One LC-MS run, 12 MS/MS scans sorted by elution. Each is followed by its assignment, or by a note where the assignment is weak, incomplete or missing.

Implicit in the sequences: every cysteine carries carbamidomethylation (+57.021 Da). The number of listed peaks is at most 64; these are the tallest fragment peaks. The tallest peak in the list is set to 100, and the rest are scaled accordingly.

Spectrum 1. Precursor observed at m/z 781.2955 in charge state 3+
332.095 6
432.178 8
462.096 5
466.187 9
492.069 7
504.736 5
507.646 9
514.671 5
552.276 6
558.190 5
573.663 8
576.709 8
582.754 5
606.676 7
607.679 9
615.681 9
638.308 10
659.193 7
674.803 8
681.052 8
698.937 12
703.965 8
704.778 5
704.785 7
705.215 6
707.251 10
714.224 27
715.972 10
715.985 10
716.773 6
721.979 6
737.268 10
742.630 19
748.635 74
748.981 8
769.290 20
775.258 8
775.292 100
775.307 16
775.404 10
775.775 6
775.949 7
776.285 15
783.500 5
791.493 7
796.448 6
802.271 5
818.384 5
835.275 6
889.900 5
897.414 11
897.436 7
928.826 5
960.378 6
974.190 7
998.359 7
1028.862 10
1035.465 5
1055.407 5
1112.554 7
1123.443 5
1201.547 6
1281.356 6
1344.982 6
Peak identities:
m/z 638.308: y6
m/z 897.436: y9
m/z 1028.862: y18²⁺
m/z 507.646: b7²⁺
m/z 615.681: b9²⁺
m/z 659.193: b10²⁺
m/z 802.271: b13²⁺
m/z 504.736: y10-NH3²⁺
m/z 606.676: b9-H2O²⁺
m/z 714.224: b11-H2O²⁺
m/z 748.635: precursor-H3PO4³⁺
m/z 775.292: precursor-H2O³⁺
Assignment: ERS(ph)RT(ph)GS(ph)ESSQTGTSTTSSR - long shot, 15% / ERS(ph)RTGS(ph)ES(ph)SQTGTSTTSSR - long shot, 15% / ERSRT(ph)GS(ph)ES(ph)SQTGTSTTSSR - long shot, 5% / ERS(ph)RT(ph)GSES(ph)SQTGTSTTSSR - long shot, 5%
Too few site-determining ions to place the modification firmly.

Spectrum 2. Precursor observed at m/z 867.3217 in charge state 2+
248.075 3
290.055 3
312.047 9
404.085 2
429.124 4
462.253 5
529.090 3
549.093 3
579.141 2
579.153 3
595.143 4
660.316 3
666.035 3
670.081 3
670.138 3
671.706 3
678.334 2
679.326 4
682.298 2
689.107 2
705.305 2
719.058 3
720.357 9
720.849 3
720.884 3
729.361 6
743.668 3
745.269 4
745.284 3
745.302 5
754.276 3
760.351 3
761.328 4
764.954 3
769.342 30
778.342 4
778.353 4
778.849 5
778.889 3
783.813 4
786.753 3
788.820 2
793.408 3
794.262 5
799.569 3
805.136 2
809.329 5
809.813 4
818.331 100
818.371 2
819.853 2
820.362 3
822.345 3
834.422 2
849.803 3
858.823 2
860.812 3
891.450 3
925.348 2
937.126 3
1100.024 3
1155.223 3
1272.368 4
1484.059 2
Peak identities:
m/z 462.253: y4
m/z 678.334: y6
m/z 834.422: y7
m/z 891.450: y8
m/z 783.813: y13²⁺
m/z 1272.368: b10
m/z 794.262: b13²⁺
m/z 660.316: y6-H2O
m/z 745.269: b13-H3PO4²⁺
m/z 818.331: precursor-H3PO4²⁺
Assignment: S(ph)RS(ph)GS(ph)QGRTDSVEK - likely, 70%

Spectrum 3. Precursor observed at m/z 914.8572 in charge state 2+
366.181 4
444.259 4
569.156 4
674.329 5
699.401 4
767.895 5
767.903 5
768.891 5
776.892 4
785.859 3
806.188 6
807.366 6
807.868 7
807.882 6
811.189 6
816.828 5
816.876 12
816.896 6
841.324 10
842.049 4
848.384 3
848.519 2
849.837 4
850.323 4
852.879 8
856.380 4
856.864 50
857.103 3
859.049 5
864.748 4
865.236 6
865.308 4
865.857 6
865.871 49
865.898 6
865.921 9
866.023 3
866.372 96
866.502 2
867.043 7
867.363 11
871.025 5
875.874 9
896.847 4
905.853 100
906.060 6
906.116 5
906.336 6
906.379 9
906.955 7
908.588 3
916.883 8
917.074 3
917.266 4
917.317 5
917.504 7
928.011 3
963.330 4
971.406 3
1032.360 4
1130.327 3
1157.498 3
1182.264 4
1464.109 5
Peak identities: no assignments
Assignment: not identified

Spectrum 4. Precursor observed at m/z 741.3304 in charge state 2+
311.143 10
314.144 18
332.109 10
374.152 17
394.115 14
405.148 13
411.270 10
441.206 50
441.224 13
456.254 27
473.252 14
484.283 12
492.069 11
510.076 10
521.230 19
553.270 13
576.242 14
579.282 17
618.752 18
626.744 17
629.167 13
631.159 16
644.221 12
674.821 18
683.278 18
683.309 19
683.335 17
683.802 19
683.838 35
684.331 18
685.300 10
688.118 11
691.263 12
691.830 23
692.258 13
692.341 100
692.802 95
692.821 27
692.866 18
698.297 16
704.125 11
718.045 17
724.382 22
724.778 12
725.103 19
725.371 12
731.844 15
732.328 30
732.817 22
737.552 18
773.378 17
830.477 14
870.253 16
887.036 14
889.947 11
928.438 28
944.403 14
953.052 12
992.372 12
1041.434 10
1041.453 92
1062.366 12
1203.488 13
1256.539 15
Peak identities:
m/z 456.254: y4
m/z 944.403: y8
m/z 1041.453: y9
m/z 521.230: y9²⁺
m/z 1256.539: y11
m/z 692.802: y12²⁺
m/z 441.206: b4
m/z 683.802: y12-H2O²⁺
m/z 928.438: b9-H3PO4
m/z 692.341: precursor-H3PO4²⁺
m/z 732.328: precursor-H2O²⁺
m/z 732.817: precursor-NH3²⁺
Assignment: PQSQPPHSS(ph)PSPR - long shot, 25% / PQSQPPHS(ph)SPSPR - long shot, 10%
Too few site-determining ions to place the modification firmly.

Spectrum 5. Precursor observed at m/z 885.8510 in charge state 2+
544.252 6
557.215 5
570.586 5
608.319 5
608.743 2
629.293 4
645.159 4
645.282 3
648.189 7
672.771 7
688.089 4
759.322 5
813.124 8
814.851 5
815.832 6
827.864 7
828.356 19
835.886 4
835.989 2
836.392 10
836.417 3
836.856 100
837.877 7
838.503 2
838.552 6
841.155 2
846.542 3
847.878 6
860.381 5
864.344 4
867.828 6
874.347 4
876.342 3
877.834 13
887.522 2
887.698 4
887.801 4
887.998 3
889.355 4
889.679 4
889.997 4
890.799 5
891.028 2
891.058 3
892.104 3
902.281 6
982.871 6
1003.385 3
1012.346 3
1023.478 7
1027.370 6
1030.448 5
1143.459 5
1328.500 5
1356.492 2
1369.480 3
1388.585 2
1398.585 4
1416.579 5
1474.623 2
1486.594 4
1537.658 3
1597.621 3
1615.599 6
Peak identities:
m/z 629.293: y6
m/z 1012.346: y9
m/z 1356.492: y12
m/z 759.322: b6
m/z 860.381: b7
m/z 1027.370: b8
m/z 1615.599: b14
m/z 1416.579: b13-H3PO4
m/z 1597.621: b14-H2O
m/z 836.856: precursor-H3PO4²⁺
Assignment: REEQTDTS(ph)DGESVTH - toss-up, 55%

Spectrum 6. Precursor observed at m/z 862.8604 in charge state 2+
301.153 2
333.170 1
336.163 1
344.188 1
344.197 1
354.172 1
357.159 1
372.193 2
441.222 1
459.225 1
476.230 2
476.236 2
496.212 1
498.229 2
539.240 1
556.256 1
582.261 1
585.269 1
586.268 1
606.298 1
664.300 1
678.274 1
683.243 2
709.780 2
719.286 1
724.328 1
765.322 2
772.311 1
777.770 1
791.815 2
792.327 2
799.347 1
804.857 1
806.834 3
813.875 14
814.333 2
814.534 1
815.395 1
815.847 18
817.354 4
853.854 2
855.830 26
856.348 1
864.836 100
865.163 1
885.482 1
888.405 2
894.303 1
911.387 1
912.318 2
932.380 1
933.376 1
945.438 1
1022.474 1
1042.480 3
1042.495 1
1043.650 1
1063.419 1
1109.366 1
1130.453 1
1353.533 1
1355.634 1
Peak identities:
m/z 888.405: y10
m/z 945.438: y11
m/z 1042.480: y12
m/z 1353.533: y15
m/z 791.815: y18²⁺
m/z 301.153: b4
m/z 372.193: b5
m/z 459.225: b6
m/z 683.243: b8
m/z 556.256: y13-H3PO4²⁺
m/z 354.172: b5-H2O
m/z 498.229: b7-H2O
m/z 585.269: b8-H3PO4
m/z 1022.474: b13-H3PO4
m/z 344.197: a5
m/z 813.875: precursor-H3PO4²⁺
m/z 853.854: precursor-H2O²⁺
Assignment: AASAASGS(ph)PGPGEGSAGGEK - very likely, 90%
Molecular formula: C65H106N21O32P; Calculated monoisotopic mass: 1723.7050 Da; Order not shown by the fragments: S3-A4, G7-S8, P11-K20

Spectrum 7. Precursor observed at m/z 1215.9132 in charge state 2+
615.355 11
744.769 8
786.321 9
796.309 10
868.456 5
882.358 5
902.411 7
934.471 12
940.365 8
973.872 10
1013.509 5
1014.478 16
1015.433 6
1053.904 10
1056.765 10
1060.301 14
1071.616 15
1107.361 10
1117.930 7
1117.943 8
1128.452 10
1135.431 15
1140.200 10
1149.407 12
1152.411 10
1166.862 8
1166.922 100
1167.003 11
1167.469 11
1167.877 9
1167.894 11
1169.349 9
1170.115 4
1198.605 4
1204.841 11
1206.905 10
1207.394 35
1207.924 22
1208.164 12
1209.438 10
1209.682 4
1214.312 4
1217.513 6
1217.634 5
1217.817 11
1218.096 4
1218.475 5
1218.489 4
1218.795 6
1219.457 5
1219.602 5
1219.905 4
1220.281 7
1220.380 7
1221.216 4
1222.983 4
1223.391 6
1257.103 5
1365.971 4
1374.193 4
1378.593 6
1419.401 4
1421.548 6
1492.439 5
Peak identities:
m/z 786.321: y8
m/z 1209.438: y11
m/z 796.309: b7
m/z 940.365: b9
m/z 1107.361: b10
m/z 1166.922: precursor-H3PO4²⁺
m/z 1206.905: precursor-H2O²⁺
m/z 1207.394: precursor-NH3²⁺
Assignment: HLDGEEDGSS(ph)DQS(ph)QAS(ph)GTTGGR - long shot, 25% / HLDGEEDGSS(ph)DQS(ph)QASGTT(ph)GGR - long shot, 10% / HLDGEEDGSS(ph)DQS(ph)QASGT(ph)TGGR - long shot, 10%
Too few site-determining ions to place the modification firmly.

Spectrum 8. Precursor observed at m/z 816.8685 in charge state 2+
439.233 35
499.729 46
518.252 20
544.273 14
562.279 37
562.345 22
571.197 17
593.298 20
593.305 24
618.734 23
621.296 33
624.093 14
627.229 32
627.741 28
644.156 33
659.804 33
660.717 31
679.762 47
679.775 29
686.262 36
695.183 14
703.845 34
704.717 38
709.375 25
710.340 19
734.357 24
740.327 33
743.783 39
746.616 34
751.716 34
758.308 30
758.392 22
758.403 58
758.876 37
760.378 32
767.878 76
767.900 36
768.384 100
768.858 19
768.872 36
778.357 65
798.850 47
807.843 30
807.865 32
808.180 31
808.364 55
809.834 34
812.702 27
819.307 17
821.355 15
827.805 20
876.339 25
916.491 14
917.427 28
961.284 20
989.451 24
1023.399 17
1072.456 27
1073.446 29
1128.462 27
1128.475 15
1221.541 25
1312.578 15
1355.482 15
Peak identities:
m/z 562.279: y6
m/z 758.403: y8
m/z 621.296: b6
m/z 1128.475: b11
m/z 1312.578: b13
m/z 544.273: y6-H2O
m/z 593.305: a6
m/z 767.878: precursor-H3PO4²⁺
m/z 807.865: precursor-H2O²⁺
m/z 808.364: precursor-NH3²⁺
m/z 768.384: precursor-H3PO4²⁺ isotope
Assignment: PEGSLHS(ph)SPVGPSSSK - long shot, 30% / PEGSLHSS(ph)PVGPSSSK - long shot, 20%
Too few site-determining ions to place the modification firmly.

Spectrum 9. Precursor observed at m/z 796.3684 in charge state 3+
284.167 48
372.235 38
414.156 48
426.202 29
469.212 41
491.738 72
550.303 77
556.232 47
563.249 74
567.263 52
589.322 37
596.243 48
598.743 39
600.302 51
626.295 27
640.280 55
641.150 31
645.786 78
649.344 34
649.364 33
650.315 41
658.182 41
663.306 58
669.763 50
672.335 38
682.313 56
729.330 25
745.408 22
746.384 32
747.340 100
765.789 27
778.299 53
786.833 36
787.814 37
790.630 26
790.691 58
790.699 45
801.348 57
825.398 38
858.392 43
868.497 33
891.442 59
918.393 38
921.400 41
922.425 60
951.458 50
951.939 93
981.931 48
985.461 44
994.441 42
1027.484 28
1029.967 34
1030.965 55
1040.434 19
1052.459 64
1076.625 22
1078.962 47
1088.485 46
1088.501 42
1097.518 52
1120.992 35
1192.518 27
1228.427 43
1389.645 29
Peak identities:
m/z 284.167: y2
m/z 649.344: y5
m/z 891.442: y7
m/z 596.243: y9²⁺
m/z 645.786: y10²⁺
m/z 858.392: y14²⁺
m/z 922.425: y15²⁺
m/z 994.441: y17²⁺
m/z 1029.967: y18²⁺
m/z 672.335: b8
m/z 1097.518: b12
m/z 1052.459: b20²⁺
m/z 1120.992: b21²⁺
m/z 801.348: y13-NH3²⁺
m/z 985.461: y17-H2O²⁺
m/z 1078.962: y19-NH3²⁺
m/z 469.212: b6-H2O
m/z 918.393: b18-H2O²⁺
m/z 790.691: precursor-NH3³⁺
Assignment: GGVDASGKPQEAVY(ph)GQNDIHHK - toss-up, 60%

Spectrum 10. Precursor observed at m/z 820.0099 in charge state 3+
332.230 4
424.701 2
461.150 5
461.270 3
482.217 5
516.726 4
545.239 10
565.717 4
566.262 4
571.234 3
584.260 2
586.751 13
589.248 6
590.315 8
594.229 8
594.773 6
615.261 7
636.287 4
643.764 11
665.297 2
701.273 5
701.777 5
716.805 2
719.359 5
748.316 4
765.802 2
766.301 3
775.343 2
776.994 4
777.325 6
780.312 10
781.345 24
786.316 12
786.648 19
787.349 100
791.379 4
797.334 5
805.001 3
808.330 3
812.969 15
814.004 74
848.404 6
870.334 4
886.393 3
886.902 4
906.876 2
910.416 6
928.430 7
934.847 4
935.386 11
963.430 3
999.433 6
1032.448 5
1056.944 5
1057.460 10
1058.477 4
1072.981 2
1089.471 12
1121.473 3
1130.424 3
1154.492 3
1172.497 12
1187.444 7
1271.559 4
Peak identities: no assignments
Assignment: no confident match

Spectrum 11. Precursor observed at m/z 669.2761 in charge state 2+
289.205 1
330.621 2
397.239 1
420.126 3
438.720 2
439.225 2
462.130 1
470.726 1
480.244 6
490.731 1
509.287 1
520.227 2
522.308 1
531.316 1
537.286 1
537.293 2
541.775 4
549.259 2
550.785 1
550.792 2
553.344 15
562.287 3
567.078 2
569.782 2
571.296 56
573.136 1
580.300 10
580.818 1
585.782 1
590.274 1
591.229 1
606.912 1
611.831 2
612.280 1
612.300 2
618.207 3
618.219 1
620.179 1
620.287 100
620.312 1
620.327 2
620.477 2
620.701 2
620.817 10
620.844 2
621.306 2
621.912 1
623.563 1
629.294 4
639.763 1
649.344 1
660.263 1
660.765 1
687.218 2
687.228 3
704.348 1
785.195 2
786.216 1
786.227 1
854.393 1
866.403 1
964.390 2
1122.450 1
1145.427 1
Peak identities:
m/z 553.344: y5
m/z 438.720: y7²⁺
m/z 585.782: y9²⁺
m/z 618.207: b4
m/z 785.195: b5
m/z 480.244: y8-H3PO4²⁺
m/z 520.227: b4-H3PO4
m/z 687.228: b5-H3PO4
m/z 1145.427: b9-H2O
m/z 620.287: precursor-H3PO4²⁺
m/z 660.263: precursor-H2O²⁺
m/z 660.765: precursor-NH3²⁺
Assignment: S(ph)LT(ph)RS(ph)PPAIR - toss-up, 55%

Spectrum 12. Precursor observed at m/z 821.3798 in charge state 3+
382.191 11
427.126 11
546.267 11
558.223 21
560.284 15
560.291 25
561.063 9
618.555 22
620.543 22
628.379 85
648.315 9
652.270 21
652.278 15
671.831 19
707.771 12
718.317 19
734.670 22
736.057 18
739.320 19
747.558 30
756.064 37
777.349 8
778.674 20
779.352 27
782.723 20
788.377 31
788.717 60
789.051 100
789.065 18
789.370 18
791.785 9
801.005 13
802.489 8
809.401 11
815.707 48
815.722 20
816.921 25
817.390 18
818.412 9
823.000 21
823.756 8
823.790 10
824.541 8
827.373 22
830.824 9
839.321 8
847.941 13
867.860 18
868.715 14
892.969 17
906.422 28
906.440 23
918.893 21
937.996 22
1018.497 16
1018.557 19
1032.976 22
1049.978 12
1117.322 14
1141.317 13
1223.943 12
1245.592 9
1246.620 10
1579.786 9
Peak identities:
m/z 628.379: y5
m/z 809.401: y6
m/z 560.284: y9²⁺
m/z 1018.497: y17²⁺
m/z 427.126: b4
m/z 652.270: b6
m/z 827.373: b15²⁺
m/z 1245.592: b12-H3PO4
m/z 671.831: b13-H3PO4²⁺
m/z 788.717: precursor-H3PO4³⁺
m/z 815.707: precursor-NH3³⁺
m/z 789.051: precursor-H3PO4³⁺ isotope
Assignment: S(ph)GTTPKPVINST(ph)PGRT(ph)PLRDK - long shot, 20% / S(ph)GTTPKPVINS(ph)TPGRT(ph)PLRDK - long shot, 15% / SGTT(ph)PKPVINST(ph)PGRT(ph)PLRDK - long shot, 15% / SGTT(ph)PKPVINS(ph)TPGRT(ph)PLRDK - long shot, 10%
Too few site-determining ions to place the modification firmly.

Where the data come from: Origin (species): Homo sapiens. enzyme=trypsin.